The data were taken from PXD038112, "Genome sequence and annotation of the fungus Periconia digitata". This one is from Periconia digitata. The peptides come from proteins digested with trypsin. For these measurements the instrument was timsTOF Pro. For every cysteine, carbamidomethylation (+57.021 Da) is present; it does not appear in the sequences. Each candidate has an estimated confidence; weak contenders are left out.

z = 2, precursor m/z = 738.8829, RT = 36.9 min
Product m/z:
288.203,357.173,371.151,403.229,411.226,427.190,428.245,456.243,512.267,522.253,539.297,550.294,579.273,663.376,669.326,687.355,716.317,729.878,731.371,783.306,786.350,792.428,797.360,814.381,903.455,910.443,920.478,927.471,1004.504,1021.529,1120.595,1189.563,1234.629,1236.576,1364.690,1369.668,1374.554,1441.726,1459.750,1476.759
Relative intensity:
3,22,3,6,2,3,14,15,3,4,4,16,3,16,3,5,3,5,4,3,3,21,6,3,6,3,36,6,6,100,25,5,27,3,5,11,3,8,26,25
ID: LENVTQELFDLR (confidence 99%)
Modified residues: none | Chemical formula: C65H105N17O22 | Calculated monoisotopic mass: 1475.7620 Da | Precursor error: -7.3 ppm | Explained intensity: 79% | Cleavages seen: 9 of 11 | From protein: Kinesin motor domain-containing protein (PDIGIT_LOCUS701, A0A9W4XDF8) | Position in protein: 824-835 | Residues the ladder does not order: L1-E2, L11-R12
Peak assignments:
y2	288.203
b3	357.173
y3	403.229
a4	428.245
b4	456.243
y4	550.294
y5	663.376
precursor-H2O²⁺	729.878
y6	792.428
b7-NH3	797.360
b7	814.381
y7-NH3	903.455
b8-NH3	910.443
y7	920.478
b8	927.471
y8-NH3	1004.504
y8	1021.529
y9	1120.595
b10	1189.563
y10	1234.629
precursor	1476.759